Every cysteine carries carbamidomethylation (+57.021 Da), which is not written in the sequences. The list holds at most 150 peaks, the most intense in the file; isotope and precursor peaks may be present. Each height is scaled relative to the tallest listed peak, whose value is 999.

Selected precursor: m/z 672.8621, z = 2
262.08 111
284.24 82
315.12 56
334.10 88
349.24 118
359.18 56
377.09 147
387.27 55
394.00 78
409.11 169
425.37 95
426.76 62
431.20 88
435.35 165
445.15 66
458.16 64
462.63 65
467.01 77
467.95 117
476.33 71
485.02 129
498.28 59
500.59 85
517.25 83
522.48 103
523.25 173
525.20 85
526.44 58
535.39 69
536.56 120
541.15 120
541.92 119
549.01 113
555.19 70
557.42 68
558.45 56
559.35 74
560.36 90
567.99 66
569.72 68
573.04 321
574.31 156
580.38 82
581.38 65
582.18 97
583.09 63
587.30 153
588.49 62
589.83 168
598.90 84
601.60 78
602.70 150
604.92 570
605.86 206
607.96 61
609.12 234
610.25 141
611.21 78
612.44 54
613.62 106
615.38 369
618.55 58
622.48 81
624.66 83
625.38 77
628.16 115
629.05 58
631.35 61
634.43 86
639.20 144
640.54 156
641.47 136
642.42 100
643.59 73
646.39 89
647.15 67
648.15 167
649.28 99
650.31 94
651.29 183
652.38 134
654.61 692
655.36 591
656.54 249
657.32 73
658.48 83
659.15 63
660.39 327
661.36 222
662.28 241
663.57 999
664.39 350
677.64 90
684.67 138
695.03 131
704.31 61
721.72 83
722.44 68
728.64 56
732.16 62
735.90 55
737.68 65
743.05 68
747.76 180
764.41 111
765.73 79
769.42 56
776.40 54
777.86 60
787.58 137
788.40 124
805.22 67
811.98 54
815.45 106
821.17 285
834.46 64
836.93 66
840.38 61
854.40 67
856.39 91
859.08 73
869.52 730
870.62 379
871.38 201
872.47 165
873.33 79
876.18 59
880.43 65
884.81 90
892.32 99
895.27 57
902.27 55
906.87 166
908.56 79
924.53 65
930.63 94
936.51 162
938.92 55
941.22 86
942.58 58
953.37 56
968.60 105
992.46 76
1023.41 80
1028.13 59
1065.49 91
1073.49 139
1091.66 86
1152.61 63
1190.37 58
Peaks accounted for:
- 409.11: y3 +HPR
- 659.15: y5 +HI
- 869.52: y7 +PL
- 435.35: y7++
- 968.60: y8 +V
- 615.38: y11++ +GGF
- 377.09: b4
- 573.04: b6 +VP
- 936.51: b9 +LHI
- 1073.49: b10 +H
- 359.18: b4-H2O
- 458.16: b5-H2O
- 555.19: b6-H2O
- 805.22: b8-H2O
- 663.57: p-H2O++
- 870.62: y7 isotope
Likeliest peptide: DGGFVPLHIHPR
Match probability: 99%
Modifications: none; Precursor mass error: -0.2 ppm; Bond coverage: 7 of 11; Species: Ceratopteris richardii; Observed mass: 1343.710 Da; Residues the ladder does not order: G2-F4, H8-I9, P11-R12

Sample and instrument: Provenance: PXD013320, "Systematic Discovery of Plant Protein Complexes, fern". Sample organism: Ceratopteris richardii. Sample conditions: run type: fraction series; material: frond extract; extract: native extract, size exclusion chromatography. enzyme=trypsin. Instrument of acquisition: Orbitrap Fusion. Fragment tolerance: 0.5 m/z.